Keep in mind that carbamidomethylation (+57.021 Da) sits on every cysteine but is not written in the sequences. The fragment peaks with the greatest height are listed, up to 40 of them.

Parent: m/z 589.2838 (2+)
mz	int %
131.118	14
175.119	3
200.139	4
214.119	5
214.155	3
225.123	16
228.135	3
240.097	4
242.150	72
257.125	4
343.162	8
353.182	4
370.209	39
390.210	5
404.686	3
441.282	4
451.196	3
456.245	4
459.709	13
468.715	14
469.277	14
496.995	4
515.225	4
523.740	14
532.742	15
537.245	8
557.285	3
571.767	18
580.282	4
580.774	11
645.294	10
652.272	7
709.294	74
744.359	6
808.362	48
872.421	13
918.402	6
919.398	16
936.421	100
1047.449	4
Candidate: IQQVGDM[Oxidation]TNR
Estimated probability: 99%
Could also be: none
Modifications: oxidation on M7 | Elemental formula: C46H80N16O18S | Precursor mass error: -2.3 ppm | Backbone bonds with an ion: 8 of 9 | Protein: Receptor-type tyrosine-protein phosphatase alpha (PTPRA, P18433) | Location: 385-394 | Species: Homo sapiens | Order not shown by the fragments: T8-N9
Ions assigned: y1 (175.119), int QV-CO (200.139), a2 (214.155), b2-NH3 (225.123), int QV (228.135), b2 (242.150), int QQ (257.125), b3-NH3 (353.182), b3 (370.209), y3 (390.210), y7 2+ (404.686), a4 (441.282), y8-H2O 2+ (459.709), y8 2+ (468.715), b4 (469.277), y9-H2O 2+ (523.740), y9 2+ (532.742), y4 (537.245), p-CH4SO 2+ (557.285), p-H2O 2+ (580.282), p-NH3 2+ (580.774), y6-CH4SO (645.294), y5 (652.272), y6 (709.294), y7-CH4SO (744.359), y7 (808.362), y8-CH4SO (872.421), y8-H2O (918.402), y8-NH3 (919.398), y8 (936.421), y9-NH3 (1047.449)

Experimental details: The sample under study is from Homo sapiens. Which fragmentation method? HCD.